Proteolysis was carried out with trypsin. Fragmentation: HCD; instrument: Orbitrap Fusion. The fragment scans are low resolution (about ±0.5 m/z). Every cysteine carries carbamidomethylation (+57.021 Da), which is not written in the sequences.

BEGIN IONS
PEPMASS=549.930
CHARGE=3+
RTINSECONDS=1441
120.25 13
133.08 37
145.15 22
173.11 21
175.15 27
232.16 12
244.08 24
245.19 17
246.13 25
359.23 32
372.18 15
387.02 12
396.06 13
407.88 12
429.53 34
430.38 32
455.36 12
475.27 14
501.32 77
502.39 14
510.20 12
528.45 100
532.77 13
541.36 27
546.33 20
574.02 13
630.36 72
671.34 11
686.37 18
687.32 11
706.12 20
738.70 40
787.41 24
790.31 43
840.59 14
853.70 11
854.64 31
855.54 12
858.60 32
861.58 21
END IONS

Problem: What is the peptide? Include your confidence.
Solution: TADGKGDAAACEAAIAR (confidence 99%)

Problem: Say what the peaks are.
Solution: 145.15 is a2 | 173.11 is b2 | 175.15 is y1 | 246.13 is y2 | 359.23 is y3 | 501.32 is y5 | 510.20 is b11++ | 630.36 is y6 | 738.70 is y15++ | 787.41 is b9 | 790.31 is y7 | 861.58 is y8

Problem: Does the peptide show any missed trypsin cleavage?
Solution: After K5; 1 in total.

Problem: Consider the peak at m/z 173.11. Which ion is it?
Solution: The peak at m/z 173.11 is b2: the first 2 residues (TA), charge 1+.